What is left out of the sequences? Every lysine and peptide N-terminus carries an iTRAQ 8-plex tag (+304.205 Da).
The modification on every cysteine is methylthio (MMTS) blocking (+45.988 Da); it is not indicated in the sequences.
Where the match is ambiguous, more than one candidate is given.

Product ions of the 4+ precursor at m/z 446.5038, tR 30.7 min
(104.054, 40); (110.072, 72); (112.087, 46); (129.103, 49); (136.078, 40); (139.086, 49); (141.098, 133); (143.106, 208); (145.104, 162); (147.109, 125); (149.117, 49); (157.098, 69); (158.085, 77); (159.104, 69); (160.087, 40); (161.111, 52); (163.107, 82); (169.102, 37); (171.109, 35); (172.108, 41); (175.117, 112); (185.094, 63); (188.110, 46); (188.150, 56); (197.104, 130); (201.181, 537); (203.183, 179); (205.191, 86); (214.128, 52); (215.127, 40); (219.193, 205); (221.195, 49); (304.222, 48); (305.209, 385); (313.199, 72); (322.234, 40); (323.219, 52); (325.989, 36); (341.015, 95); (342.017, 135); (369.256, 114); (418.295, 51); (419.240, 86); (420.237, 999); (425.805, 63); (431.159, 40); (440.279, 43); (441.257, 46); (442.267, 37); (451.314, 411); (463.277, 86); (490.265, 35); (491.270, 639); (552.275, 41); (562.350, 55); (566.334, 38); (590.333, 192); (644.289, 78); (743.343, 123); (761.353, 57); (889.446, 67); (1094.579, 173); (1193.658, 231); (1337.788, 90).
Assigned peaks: 451.31 is y1, 566.33 is y2, 1094.58 is y7, 1193.66 is y8, 420.24 is b1, 491.27 is b2, 590.33 is b3, 463.28 is a2, 562.35 is a3, 104.05 is immonium M, 112.09 is immonium R-NH3, 305.21 is whole tag
Match: DAVVGRPSMDK, probability 0.99
PTMs: only the fixed ones | Elemental formula: C62[13C]14H131N21[15N]2O23S | Mass error: -3.3 ppm | Share of listed intensity explained: 43% | Protein match: Atlastin-3 (ATL3, Q6DD88) | Organism: Homo sapiens | Precursor neutral mass: 1781.986 Da | Order taken from the database: G5-M9

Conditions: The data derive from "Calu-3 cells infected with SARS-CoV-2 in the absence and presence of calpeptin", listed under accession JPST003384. Species of origin: Homo sapiens. Recorded for this sample: strain: Calu-3; material: cells. Protease used: trypsin. The instrument used was TripleTOF 5600.